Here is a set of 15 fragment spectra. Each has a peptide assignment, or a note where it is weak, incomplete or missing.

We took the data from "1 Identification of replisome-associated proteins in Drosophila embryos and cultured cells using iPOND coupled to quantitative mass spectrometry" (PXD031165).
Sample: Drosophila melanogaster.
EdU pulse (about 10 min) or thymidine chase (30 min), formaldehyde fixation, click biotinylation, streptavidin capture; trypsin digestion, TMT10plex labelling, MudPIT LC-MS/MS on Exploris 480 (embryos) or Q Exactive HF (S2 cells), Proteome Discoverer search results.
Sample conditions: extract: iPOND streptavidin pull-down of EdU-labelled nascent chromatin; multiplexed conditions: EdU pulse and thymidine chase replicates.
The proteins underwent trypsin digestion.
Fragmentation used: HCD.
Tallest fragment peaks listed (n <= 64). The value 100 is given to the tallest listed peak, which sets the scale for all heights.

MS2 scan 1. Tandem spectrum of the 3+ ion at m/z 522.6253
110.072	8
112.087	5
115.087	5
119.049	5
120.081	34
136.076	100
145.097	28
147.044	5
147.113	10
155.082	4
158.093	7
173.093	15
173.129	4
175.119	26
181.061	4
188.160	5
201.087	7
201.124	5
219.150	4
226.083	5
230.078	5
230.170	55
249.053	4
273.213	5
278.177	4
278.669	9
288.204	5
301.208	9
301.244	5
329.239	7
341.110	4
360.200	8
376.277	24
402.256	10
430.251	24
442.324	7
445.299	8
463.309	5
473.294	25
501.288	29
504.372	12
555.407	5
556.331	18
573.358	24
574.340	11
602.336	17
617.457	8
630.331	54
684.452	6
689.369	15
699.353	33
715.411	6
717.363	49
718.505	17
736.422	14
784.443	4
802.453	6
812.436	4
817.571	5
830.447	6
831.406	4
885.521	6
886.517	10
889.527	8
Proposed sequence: (+229.16)-AEAESLYQS(-18.01)K(+229.16)
How sure: 0.80
Other possibilities: something else 0.20
Peaks accounted for:
376.277 y1
445.299 y2
573.358 y3
736.422 y4
301.208 b1
430.251 b2
501.288 b3
630.331 b4
717.363 b5
830.447 b6
556.331 y3-NH3
278.177 y3-H2O 2+
278.669 y3-NH3 2+
360.200 y4-NH3 2+
699.353 b5-H2O
812.436 b6-H2O
273.213 a1
402.256 a2
473.294 a3
602.336 a4
689.369 a5
802.453 a6
173.093 internal EA-CO
173.129 internal SL-CO
201.087 internal EA
201.124 internal SL
136.076 imm. Y
230.170 intact tag

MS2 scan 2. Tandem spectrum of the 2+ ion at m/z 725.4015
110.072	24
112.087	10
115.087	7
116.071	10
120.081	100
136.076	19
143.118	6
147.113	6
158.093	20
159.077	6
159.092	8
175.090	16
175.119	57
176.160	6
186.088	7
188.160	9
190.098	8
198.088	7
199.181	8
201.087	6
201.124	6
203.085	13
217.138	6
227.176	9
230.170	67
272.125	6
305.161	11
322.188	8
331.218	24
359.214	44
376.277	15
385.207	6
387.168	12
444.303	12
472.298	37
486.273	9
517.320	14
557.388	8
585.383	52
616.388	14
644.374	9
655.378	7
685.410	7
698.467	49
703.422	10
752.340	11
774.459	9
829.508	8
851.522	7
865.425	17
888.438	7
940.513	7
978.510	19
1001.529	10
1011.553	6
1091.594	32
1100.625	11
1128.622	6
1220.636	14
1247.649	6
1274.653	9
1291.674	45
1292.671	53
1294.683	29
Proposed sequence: (+229.16)-ELLLMD(-18.01)TTFR
How sure: 0.65
Other possibilities: (+229.16)-ELLLMDT(-18.01)TFR 0.10; (+229.16)-ELLLMDTT(-18.01)FR 0.10
Too few site-determining ions to place the modification firmly.
Peaks accounted for for the first candidate:
175.119 y1
322.188 y2
752.340 y6
865.425 y7
978.510 y8
1091.594 y9
359.214 b1
472.298 b2
585.383 b3
698.467 b4
829.508 b5
1128.622 b8
158.093 y1-NH3
305.161 y2-NH3
331.218 a1
444.303 a2
557.388 a3
1100.625 a8
199.181 internal LL-CO
227.176 internal LL
112.087 imm. R-NH3
120.081 imm. F
230.170 intact tag

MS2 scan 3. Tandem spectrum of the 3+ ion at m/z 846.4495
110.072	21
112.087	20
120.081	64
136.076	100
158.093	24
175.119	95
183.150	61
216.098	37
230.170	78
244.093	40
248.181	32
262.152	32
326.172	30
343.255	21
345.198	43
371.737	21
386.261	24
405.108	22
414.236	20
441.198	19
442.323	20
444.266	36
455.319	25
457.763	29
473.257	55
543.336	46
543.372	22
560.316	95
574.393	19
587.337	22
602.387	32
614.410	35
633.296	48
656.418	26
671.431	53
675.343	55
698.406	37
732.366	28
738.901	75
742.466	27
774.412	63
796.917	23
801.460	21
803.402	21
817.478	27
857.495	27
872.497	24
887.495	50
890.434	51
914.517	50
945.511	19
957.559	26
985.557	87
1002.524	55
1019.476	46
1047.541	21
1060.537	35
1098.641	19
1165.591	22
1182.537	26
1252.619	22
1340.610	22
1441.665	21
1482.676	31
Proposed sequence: (+229.16)-DVVLSSDDYGRDLASVQALQR at M+1
How sure: 0.90
Modifications: a TMT 6/10/11-plex tag on the N-terminus | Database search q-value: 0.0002
Peaks accounted for:
175.119 y1
801.460 y7
872.497 y8
738.901 y13 2+
345.198 b1
444.266 b2
543.336 b3
656.418 b4
945.511 b7
1060.537 b8
158.093 y1-NH3
112.087 imm. R-NH3
136.076 imm. Y
230.170 intact tag

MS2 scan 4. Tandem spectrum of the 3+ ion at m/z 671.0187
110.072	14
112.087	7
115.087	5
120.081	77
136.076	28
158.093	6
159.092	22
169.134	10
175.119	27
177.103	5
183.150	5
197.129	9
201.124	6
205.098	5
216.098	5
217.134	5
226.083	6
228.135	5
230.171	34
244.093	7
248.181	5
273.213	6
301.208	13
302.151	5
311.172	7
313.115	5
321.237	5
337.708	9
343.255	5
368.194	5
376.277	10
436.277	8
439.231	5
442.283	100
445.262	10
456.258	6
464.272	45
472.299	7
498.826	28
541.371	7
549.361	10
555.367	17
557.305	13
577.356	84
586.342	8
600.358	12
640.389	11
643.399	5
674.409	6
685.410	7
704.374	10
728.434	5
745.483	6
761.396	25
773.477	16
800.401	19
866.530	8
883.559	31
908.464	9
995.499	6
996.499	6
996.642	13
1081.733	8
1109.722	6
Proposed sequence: (+229.16)-AYLPVNESFGFTAD(-18.01)LR
How sure: 0.85
Other possibilities: something else 0.15
Modifications: a TMT 6/10/11-plex tag on the N-terminus and dehydration on D14 | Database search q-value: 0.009
Peaks accounted for:
175.119 y1
456.258 y4
557.305 y5
704.374 y6
761.396 y7
908.464 y8
995.499 y9
301.208 b1
464.272 b2
577.356 b3
674.409 b4
773.477 b5
158.093 y1-NH3
368.194 y3-NH3
439.231 y4-NH3
273.213 a1
436.277 a2
549.361 a3
745.483 a5
169.134 internal PV-CO
177.103 internal FG-CO
197.129 internal PV
205.098 internal FG
216.098 internal NE-CO
226.083 internal NE-H2O
244.093 internal NE
311.172 internal PVN
112.087 imm. R-NH3
120.081 imm. F
136.076 imm. Y
230.171 intact tag
996.499 y9 isotope

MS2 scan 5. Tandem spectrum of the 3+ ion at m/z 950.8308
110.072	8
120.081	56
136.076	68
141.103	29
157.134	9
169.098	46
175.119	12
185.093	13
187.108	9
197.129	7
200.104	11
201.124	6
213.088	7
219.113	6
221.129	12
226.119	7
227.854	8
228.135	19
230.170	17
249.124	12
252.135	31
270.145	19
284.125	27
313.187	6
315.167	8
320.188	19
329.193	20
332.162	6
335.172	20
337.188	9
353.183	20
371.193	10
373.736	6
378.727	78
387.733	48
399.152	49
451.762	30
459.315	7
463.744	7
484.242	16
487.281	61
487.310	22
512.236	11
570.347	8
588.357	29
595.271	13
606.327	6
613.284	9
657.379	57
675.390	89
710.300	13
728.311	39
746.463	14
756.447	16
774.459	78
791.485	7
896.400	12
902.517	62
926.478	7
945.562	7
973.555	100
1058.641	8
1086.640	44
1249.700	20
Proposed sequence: (+229.16)-GSITSVQAIYVPADDLTDPAPATTFA
How sure: 0.90
Modifications: a TMT 6/10/11-plex tag on the N-terminus | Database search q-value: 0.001
Peaks accounted for:
487.310 b3
588.357 b4
675.390 b5
774.459 b6
902.517 b7
973.555 b8
1086.640 b9
1249.700 b10
219.113 y2-H2O
570.347 b4-H2O
657.379 b5-H2O
756.447 b6-H2O
459.315 a3
746.463 a6
945.562 a8
1058.641 a9
141.103 internal PA-CO
169.098 internal PA
185.093 internal DP-CO
187.108 internal SV
197.129 internal VP
200.104 internal QA
201.124 internal SI
213.088 internal DP
221.129 internal TF-CO
228.135 internal VQ
249.124 internal TF
252.135 internal PAT-H2O
270.145 internal PAT
284.125 internal PAD
313.187 internal QAI
315.167 internal SVQ
337.188 internal PAPA
371.193 internal PATT
399.152 internal PADD
512.236 internal PADDL
613.284 internal PADDLT
120.081 imm. F
136.076 imm. Y
230.170 intact tag

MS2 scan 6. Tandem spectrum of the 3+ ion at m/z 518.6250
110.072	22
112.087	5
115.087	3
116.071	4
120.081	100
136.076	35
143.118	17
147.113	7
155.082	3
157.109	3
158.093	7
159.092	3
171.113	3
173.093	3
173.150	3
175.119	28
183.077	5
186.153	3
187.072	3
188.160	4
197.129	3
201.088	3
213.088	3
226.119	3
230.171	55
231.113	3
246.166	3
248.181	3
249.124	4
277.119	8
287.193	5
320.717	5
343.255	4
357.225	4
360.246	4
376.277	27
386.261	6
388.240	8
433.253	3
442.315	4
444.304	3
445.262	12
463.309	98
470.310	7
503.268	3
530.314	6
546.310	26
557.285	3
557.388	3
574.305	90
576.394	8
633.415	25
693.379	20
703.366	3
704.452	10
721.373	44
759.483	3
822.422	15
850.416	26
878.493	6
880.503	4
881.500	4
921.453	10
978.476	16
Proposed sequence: (+229.16)-GTGEFEAGISK(+229.16)
How sure: 0.99
Modifications: a TMT 6/10/11-plex tag on the N-terminus and a TMT 6/10/11-plex tag on K11 | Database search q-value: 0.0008
Peaks accounted for:
376.277 y1
463.309 y2
576.394 y3
633.415 y4
704.452 y5
287.193 b1
388.240 b2
445.262 b3
574.305 b4
721.373 b5
850.416 b6
921.453 b7
978.476 b8
703.366 b5-H2O
360.246 a2
546.310 a4
693.379 a5
822.422 a6
143.118 internal GI-CO
171.113 internal GI
173.093 internal EA-CO
183.077 internal EA-H2O
187.072 internal GE
201.088 internal EA
249.124 internal EF-CO
277.119 internal EF
120.081 imm. F
230.171 intact tag

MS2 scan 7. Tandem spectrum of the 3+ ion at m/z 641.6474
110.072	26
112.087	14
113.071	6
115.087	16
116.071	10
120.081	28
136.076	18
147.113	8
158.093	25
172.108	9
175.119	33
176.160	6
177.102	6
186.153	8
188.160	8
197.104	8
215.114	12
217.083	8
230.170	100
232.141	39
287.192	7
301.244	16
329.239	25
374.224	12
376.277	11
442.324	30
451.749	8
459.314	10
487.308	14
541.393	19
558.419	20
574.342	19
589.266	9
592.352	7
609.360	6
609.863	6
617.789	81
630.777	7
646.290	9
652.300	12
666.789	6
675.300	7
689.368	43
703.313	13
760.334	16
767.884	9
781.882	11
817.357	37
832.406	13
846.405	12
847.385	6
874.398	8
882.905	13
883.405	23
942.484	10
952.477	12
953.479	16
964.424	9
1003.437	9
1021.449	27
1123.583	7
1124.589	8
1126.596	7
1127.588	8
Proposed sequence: (+229.16)-GSLSN(+0.98)GRGFGGGGGGGGEGR
How sure: 0.99
Modifications: a TMT 6/10/11-plex tag on the N-terminus and deamidation on N5 | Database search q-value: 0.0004
Peaks accounted for:
175.119 y1
232.141 y2
589.266 y7
646.290 y8
703.313 y9
760.334 y10
817.357 y11
964.424 y12
1021.449 y13
617.789 y15 2+
675.300 y16 2+
287.192 b1
374.224 b2
487.308 b3
574.342 b4
689.368 b5
451.749 b7 2+
781.882 b17 2+
846.405 b18 2+
158.093 y1-NH3
215.114 y2-NH3
1003.437 y13-H2O
666.789 y16-NH3 2+
942.484 b8-NH3
459.314 a3
112.087 imm. R-NH3
120.081 imm. F
230.170 intact tag

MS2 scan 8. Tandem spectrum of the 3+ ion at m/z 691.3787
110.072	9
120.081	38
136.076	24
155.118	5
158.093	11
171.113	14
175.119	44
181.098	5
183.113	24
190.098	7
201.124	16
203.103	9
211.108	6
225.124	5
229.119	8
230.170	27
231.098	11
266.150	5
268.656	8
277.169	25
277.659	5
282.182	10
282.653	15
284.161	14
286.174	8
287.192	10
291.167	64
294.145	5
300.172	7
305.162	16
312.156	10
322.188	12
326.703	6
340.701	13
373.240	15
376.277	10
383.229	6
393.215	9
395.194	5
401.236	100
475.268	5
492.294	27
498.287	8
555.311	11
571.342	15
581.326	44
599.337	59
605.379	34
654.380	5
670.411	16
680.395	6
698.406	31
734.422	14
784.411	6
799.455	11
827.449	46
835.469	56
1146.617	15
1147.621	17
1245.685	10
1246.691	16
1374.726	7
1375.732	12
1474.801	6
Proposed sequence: (+229.16)-GNPTVEVD(-18.01)LTTELGLFR
How sure: 0.75
Other possibilities: (+229.16)-GNPTVEVDLT(-18.01)TELGLFR 0.10; something else 0.15
Too few site-determining ions to place the modification firmly.
Peaks accounted for for the first candidate:
175.119 y1
322.188 y2
492.294 y4
605.379 y5
734.422 y6
835.469 y7
1146.617 y10
1245.685 y11
1374.726 y12
287.192 b1
401.236 b2
498.287 b3
599.337 b4
698.406 b5
827.449 b6
158.093 y1-NH3
305.162 y2-NH3
475.268 y4-NH3
383.229 b2-H2O
581.326 b4-H2O
680.395 b5-H2O
373.240 a2
571.342 a4
670.411 a5
799.455 a6
171.113 internal LG
183.113 internal D(-18.01)L-CO
201.124 internal TV
203.103 internal TT
211.108 internal D(-18.01)L
229.119 internal VE
231.098 internal TE
294.145 internal D(-18.01)LT-H2O
312.156 internal D(-18.01)LT
120.081 imm. F
230.170 intact tag
1147.621 y10 isotope

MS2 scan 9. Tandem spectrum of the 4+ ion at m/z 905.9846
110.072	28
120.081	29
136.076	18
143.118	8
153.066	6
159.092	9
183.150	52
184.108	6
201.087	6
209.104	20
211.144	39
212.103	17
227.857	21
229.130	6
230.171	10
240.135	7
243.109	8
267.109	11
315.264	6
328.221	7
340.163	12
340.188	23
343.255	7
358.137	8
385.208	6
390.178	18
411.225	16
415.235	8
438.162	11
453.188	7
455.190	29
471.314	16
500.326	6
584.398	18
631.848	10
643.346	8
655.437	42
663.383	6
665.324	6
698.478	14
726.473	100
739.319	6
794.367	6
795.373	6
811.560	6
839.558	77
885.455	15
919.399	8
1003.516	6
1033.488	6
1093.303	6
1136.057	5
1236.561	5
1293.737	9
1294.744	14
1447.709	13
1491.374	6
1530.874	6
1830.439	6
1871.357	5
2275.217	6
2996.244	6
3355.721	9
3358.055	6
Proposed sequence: (+229.16)-LQLAALPNQDPLEASTGLIPLFGIDVWEHAY
How sure: 0.90
Modifications: a TMT 6/10/11-plex tag on the N-terminus | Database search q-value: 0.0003
Peaks accounted for:
390.178 y3
919.399 y7
1236.561 y10
343.255 b1
471.314 b2
584.398 b3
655.437 b4
726.473 b5
839.558 b6
1293.737 b10
315.264 a1
698.478 a5
811.560 a6
183.150 internal LP-CO
184.108 internal PN-CO
201.087 internal EA
209.104 internal HA
211.144 internal LP
212.103 internal PN
243.109 internal NQ
267.109 internal EH
340.163 internal PNQ
340.188 internal PLE
358.137 internal NQD
385.208 internal GIDV
411.225 internal PLEA
415.235 internal PLFG
453.188 internal WEH
455.190 internal PNQD
643.346 internal PLFGID
665.324 internal PNQDPL
110.072 imm. H
120.081 imm. F
136.076 imm. Y
159.092 imm. W
230.171 intact tag

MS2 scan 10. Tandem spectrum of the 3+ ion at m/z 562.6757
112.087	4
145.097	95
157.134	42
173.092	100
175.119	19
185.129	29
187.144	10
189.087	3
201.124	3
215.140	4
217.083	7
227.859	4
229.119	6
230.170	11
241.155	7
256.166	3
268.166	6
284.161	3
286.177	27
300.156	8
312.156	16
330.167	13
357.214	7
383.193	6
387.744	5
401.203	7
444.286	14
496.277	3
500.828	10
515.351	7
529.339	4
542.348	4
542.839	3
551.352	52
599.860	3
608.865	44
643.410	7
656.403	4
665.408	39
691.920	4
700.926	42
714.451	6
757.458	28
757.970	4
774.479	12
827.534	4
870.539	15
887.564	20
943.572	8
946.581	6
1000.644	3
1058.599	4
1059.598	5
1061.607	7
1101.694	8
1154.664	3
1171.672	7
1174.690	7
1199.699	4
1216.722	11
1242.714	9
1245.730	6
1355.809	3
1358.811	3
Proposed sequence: TALAIDTIINQK(+229.16)R
How sure: 0.99
Modifications: a TMT 6/10/11-plex tag on K12 | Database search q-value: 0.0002
Peaks accounted for:
175.119 y1
774.479 y4
387.744 y4 2+
887.564 y5
444.286 y5 2+
1000.644 y6
500.828 y6 2+
1101.694 y7
551.352 y7 2+
1216.722 y8
608.865 y8 2+
665.408 y9 2+
700.926 y10 2+
173.092 b2
286.177 b3
357.214 b4
515.351 y2-NH3
643.410 y3-NH3
870.539 y5-NH3
542.348 y7-H2O 2+
542.839 y7-NH3 2+
1199.699 y8-NH3
599.860 y8-H2O 2+
656.403 y9-H2O 2+
691.920 y10-H2O 2+
268.166 b3-H2O
145.097 a2
157.134 internal AL-CO
185.129 internal AL
187.144 internal TI-CO
189.087 internal DT-CO
201.124 internal ID-CO
215.140 internal TI
217.083 internal DT
229.119 internal ID
256.166 internal ALA
300.156 internal AID
312.156 internal IDT-H2O
330.167 internal IDT
401.203 internal AIDT
112.087 imm. R-NH3
230.170 intact tag

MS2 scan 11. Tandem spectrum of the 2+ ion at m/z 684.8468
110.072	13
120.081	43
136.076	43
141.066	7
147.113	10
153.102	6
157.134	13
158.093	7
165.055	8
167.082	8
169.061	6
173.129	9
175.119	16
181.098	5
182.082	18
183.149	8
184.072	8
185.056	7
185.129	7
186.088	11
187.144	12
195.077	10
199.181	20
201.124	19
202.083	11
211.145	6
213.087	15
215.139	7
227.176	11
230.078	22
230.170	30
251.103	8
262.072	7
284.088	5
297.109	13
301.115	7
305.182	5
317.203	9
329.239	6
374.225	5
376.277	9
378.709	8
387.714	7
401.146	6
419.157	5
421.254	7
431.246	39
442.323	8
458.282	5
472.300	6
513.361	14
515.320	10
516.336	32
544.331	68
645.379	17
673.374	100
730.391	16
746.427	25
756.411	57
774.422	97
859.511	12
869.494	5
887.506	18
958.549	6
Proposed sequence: (+229.16)-SGGIETLANDY
How sure: 0.99
Modifications: a TMT 6/10/11-plex tag on the N-terminus | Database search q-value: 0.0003
Peaks accounted for:
182.082 y1
297.109 y2
317.203 b1
374.225 b2
431.246 b3
544.331 b4
673.374 b5
774.422 b6
887.506 b7
958.549 b8
756.411 b6-H2O
869.494 b7-H2O
516.336 a4
645.379 a5
746.427 a6
859.511 a7
157.134 internal LA-CO
158.093 internal AN-CO
185.129 internal LA
186.088 internal AN
187.144 internal TL-CO
202.083 internal ND-CO
215.139 internal TL
230.078 internal ND
301.115 internal AND
136.076 imm. Y
230.170 intact tag

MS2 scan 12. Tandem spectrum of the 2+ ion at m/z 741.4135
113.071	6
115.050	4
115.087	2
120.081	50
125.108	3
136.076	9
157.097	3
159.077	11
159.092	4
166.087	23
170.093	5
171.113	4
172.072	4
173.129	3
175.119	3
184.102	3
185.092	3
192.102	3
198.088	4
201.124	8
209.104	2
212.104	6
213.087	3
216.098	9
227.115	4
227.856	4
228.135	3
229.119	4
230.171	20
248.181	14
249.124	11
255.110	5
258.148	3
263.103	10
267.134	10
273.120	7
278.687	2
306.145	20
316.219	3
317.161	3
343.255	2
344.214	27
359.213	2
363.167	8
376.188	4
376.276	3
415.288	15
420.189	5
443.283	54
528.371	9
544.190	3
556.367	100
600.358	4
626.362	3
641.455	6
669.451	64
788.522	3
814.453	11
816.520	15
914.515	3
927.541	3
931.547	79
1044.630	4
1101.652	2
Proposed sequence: (+229.16)-NVLIFDLGGGTF
How sure: 0.99
Modifications: a TMT 6/10/11-plex tag on the N-terminus | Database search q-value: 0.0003
Peaks accounted for:
166.087 y1
267.134 y2
344.214 b1
443.283 b2
556.367 b3
669.451 b4
816.520 b5
931.547 b6
1044.630 b7
1101.652 b8
249.124 y2-H2O
306.145 y3-H2O
363.167 y4-H2O
420.189 y5-H2O
914.515 b6-NH3
316.219 a1
415.288 a2
528.371 a3
641.455 a4
788.522 a5
115.050 internal GG
159.077 internal GT
171.113 internal LG
172.072 internal GGG
198.088 internal GGT-H2O
201.124 internal DL-CO
216.098 internal GGT
228.135 internal LGG
229.119 internal DL
263.103 internal FD
273.120 internal GGGT
376.188 internal IFD
120.081 imm. F
230.171 intact tag

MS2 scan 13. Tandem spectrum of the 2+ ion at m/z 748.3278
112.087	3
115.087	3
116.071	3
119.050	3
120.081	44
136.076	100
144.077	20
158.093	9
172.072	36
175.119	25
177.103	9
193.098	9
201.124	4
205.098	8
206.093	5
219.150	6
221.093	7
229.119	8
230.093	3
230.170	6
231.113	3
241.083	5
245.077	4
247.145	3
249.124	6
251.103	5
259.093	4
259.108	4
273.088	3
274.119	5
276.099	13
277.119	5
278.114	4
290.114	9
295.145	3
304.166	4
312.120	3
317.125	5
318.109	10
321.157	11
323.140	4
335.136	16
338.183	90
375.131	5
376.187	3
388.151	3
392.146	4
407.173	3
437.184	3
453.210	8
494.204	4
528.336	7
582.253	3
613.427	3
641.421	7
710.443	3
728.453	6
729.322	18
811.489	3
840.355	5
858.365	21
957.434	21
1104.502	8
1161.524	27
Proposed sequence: NGYGFVEFEDYR
How sure: 0.99
Modifications: none | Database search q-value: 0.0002
Peaks accounted for:
175.119 y1
338.183 y2
453.210 y3
582.253 y4
729.322 y5
858.365 y6
957.434 y7
1104.502 y8
1161.524 y9
172.072 b2
335.136 b3
158.093 y1-NH3
321.157 y2-NH3
840.355 y6-H2O
317.125 b3-H2O
318.109 b3-NH3
375.131 b4-NH3
144.077 a2
177.103 internal GF-CO
193.098 internal GY-CO
201.124 internal VE-CO
205.098 internal GF
219.150 internal FV-CO
221.093 internal GY
229.119 internal VE
245.077 internal ED
247.145 internal FV
249.124 internal EF-CO
259.108 internal EF-H2O
277.119 internal EF
278.114 internal GYG
304.166 internal GFV
376.187 internal FVE
392.146 internal FED
112.087 imm. R-NH3
120.081 imm. F
136.076 imm. Y

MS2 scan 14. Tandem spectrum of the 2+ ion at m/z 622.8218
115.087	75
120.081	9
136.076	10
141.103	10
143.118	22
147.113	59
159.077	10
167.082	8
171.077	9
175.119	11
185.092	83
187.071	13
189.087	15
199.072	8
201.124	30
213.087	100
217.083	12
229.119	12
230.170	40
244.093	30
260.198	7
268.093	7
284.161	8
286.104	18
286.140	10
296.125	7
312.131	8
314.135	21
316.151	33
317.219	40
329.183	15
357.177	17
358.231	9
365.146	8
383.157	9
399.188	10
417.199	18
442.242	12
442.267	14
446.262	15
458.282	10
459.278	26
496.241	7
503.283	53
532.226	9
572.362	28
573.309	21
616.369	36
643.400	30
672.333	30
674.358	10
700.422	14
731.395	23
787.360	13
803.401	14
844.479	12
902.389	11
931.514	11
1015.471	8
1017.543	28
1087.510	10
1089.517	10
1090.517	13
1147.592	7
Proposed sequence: (+229.16)-LDDTELN(-17.03)GR
How sure: 0.40
Other possibilities: something else 0.60
Peaks accounted for:
175.119 y1
442.242 y4
672.333 y6
787.360 y7
902.389 y8
458.282 b2
573.309 b3
674.358 b4
803.401 b5
312.131 y3-NH3
230.170 intact tag

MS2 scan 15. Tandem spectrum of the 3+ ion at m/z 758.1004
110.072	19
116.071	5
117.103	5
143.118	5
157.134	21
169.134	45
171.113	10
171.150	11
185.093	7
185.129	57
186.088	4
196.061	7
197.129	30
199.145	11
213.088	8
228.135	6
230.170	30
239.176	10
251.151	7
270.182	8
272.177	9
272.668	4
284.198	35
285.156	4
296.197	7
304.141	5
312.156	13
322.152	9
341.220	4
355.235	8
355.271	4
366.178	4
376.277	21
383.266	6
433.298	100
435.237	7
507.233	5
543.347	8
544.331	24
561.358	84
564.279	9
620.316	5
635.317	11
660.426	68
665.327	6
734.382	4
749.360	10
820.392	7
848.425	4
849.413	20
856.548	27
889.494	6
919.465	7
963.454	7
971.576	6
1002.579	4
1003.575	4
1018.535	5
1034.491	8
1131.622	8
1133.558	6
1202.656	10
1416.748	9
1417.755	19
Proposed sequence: LAVVANPSHLEAVDPVVQGK(+229.16)
How sure: 0.99
Modifications: a TMT 6/10/11-plex tag on K20 | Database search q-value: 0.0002
Peaks accounted for:
376.277 y1
433.298 y2
561.358 y3
660.426 y4
856.548 y6
971.576 y7
185.129 b2
284.198 b3
383.266 b4
889.494 b9
1002.579 b10
1131.622 b11
1202.656 b12
1416.748 b14
543.347 y3-H2O
544.331 y3-NH3
272.668 y3-NH3 2+
157.134 a2
355.271 a4
143.118 internal AV-CO
169.134 internal PV-CO
171.113 internal AV
171.150 internal VV-CO
185.093 internal PS
186.088 internal AN
197.129 internal PV
199.145 internal VV
213.088 internal DP
228.135 internal VQ
251.151 internal HL
270.182 internal AVV
285.156 internal VAN
296.197 internal PVV
304.141 internal PSH-H2O
312.156 internal VDP
322.152 internal PSH
341.220 internal AVVA
435.237 internal PSHL
564.279 internal PSHLE
635.317 internal PSHLEA
110.072 imm. H
230.170 intact tag
1003.575 b10 isotope